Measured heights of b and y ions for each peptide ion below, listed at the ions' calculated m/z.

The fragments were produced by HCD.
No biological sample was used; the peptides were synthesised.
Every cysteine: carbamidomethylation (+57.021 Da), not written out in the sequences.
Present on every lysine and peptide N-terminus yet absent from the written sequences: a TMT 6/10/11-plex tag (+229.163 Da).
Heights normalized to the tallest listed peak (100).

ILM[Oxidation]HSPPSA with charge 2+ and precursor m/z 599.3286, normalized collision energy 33
177.087  2 y2, 274.140  17 y3, 343.254  4 b1, 370.720  5 b4++,
371.193  100 y4, 414.236  11 b5++, 456.338  5 b2, 458.225  5 y5,
462.762  8 b6++, 554.805  4 b8++, 603.374  6 b3, 740.433  9 b4,
827.465  23 b5

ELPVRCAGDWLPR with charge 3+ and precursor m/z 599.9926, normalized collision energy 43
175.119  28 y1, 272.172  39 y2, 359.213  43 b1, 385.256  8 y3,
412.763  9 b5++, 472.297  69 b2, 492.779  2 b6++, 528.297  1 b7++,
556.808  4 b8++, 569.350  7 b3, 571.335  59 y4, 614.321  100 b9++,
615.314  13 y10++, 663.840  4 y11++, 668.418  9 b4, 686.362  3 y5,
707.361  7 b10++, 720.382  6 y12++, 743.383  8 y6, 763.903  1 b11++,
814.421  6 y7, 824.519  2 b5, 974.451  7 y8, 1227.635  4 b9

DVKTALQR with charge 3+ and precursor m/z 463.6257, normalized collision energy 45
175.119  100 y1, 303.178  10 y2, 345.197  61 b1, 401.265  33 b3++,
416.262  21 y3, 444.266  20 b2, 451.789  49 b4++, 473.306  48 y6++,
487.299  54 y4, 522.840  13 y7++, 543.850  6 b6++, 588.346  15 y5,
902.571  5 b4, 945.604  1 y6, 973.608  1 b5

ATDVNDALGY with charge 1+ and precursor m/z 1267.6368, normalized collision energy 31
182.081  2 y1, 301.207  11 b1, 402.255  8 b2, 517.282  68 b3,
616.350  20 b4, 730.393  13 b5, 845.420  100 b6, 916.457  58 b7,
1029.541  34 b8, 1086.563  13 b9

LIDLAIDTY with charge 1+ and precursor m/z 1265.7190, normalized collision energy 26
343.254  11 b1, 456.338  22 b2, 571.365  53 b3, 684.449  38 b4,
755.486  83 b5, 810.388  4 y7, 868.570  74 b6, 923.472  3 y8,
983.597  100 b7, 1084.645  41 b8

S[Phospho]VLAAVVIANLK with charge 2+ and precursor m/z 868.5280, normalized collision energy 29
376.276  92 y1, 397.169  65 b1, 489.360  34 y2, 496.237  8 b2,
603.403  56 y3, 609.321  61 b3, 674.440  88 y4, 680.358  74 b4,
751.395  50 b5, 787.524  68 y5, 850.464  66 b6, 886.592  100 y6,
949.532  41 b7, 985.661  53 y7, 1056.698  71 y8, 1062.616  23 b8,
1127.735  72 y9, 1133.653  9 b9, 1240.819  40 y10, 1247.696  6 b10,
1339.887  23 y11, 1360.780  7 b11

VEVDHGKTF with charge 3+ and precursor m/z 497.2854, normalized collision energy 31
166.086  7 y1, 267.134  3 y2, 329.239  6 b1, 405.221  22 b5++,
409.740  31 y5++, 433.732  16 b6++, 458.281  17 b2, 557.350  9 b3,
624.392  15 y3, 672.377  100 b4, 681.413  71 y4, 818.472  8 y5

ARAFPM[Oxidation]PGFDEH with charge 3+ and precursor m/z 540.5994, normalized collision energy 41
156.077  100 y1, 229.158  10 b2++, 264.676  5 b3++, 285.119  9 y2,
301.207  3 b1, 338.211  15 b4++, 351.148  2 y6++, 386.737  16 b5++,
400.146  5 y3, 457.308  6 b2, 460.255  11 b6++, 508.781  1 b7++,
528.346  4 b3, 537.292  5 b8++, 547.215  4 y4, 604.236  5 y5,
610.826  1 b9++, 668.339  4 b10++, 675.414  10 b4, 701.289  9 y6,
772.467  3 b5, 919.502  3 b6, 1016.555  1 b7

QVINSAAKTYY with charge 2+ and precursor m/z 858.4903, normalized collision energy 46
358.229  100 b1, 457.297  46 b2, 570.381  15 b3, 635.898  1 b8++,
684.424  17 b4, 771.456  11 b5, 803.450  4 y4, 842.493  6 b6,
874.487  2 y5, 913.530  4 b7, 1032.556  1 y7

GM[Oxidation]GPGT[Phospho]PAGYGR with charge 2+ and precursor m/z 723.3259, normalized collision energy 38
175.119  10 y1, 232.140  5 y2, 287.192  8 b1, 395.204  4 y3,
434.227  4 b2, 452.225  10 y4, 491.249  4 b3, 523.262  2 y5,
620.315  100 y6, 645.323  2 b5